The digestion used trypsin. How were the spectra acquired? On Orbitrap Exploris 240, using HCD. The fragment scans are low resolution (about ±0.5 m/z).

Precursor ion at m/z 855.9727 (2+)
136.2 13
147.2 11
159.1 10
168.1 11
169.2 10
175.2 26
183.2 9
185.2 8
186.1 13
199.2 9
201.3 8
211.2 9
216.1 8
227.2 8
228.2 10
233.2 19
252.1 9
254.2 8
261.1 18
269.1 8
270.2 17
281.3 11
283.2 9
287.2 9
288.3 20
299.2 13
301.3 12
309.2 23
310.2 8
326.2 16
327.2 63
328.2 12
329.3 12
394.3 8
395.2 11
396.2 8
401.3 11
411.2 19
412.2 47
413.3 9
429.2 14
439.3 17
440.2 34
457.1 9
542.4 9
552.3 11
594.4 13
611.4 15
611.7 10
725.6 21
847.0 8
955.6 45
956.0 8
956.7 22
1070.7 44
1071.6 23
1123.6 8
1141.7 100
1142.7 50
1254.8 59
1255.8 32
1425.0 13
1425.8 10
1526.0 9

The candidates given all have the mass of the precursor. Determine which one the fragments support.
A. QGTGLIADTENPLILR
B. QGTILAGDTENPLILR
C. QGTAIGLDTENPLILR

Answer A: QGTGLIADTENPLILR.

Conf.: 99%
Fragment matches:
y1 175.2
y2 288.3
y3 401.3
y5 611.4
y6 725.6
y8 955.6
y9 1070.7
y10 1141.7
y11 1254.8
y13 1425.0
y14 1526.0
b2 186.1
b3 287.2
y5-NH3 594.4
y10-H2O 1123.6
b2-H2O 168.1
b3-H2O 269.1
b3-NH3 270.2
b4-H2O 326.2
b4-NH3 327.2
b5-H2O 439.3
b5-NH3 440.2
b6-H2O 552.3
a5 429.2
a6 542.4
parent-H2O(2+) 847.0
y9 iso1 1071.6
y10 iso1 1142.7
y11 iso1 1255.8